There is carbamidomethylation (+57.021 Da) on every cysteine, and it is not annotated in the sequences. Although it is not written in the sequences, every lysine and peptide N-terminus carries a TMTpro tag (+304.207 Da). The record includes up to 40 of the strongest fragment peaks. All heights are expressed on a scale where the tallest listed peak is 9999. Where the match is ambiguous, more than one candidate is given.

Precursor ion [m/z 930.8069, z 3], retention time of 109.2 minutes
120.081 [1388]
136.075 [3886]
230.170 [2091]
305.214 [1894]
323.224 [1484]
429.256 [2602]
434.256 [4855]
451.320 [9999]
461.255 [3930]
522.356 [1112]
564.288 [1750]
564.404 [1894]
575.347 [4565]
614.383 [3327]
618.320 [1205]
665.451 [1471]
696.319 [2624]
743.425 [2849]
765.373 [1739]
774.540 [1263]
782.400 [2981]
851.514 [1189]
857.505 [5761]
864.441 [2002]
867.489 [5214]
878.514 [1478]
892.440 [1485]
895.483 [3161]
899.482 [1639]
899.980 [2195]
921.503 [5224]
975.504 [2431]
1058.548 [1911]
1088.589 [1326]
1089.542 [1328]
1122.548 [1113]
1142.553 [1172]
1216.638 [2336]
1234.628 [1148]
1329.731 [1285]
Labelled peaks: Y immonium 136.08, tag ion 305.21, b1 434.26, y1 451.32, y2 614.38, b3 696.32, y3 743.43, a5 864.44, b5 892.44, b8 1234.63
Assignment: EM(+15.99)DPVTQLYTM(+15.99)TSTLEYK [0.90]
Modifications: oxidation on M2 and oxidation on M11
Theoretical neutral mass: 2789.4000 Da
Cleavages seen: 7 of 17
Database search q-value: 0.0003
From protein: CD166 antigen (ALCAM, Q13740)
Protein positions: 191-208
Neutral mass: 2789.399 Da
Stretches of unproven order: M2-D3, P4-V5, T6-L8, Y9-L15

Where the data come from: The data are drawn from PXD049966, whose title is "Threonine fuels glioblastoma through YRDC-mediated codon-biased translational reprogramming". The sample was taken from Homo sapiens. Sample conditions: strain: GSC456; material: glioblastoma stem cells; health: glioblastoma; fraction: 04. Peptides were generated by digestion with trypsin. Instrument: Orbitrap Fusion Lumos (fragmentation by HCD).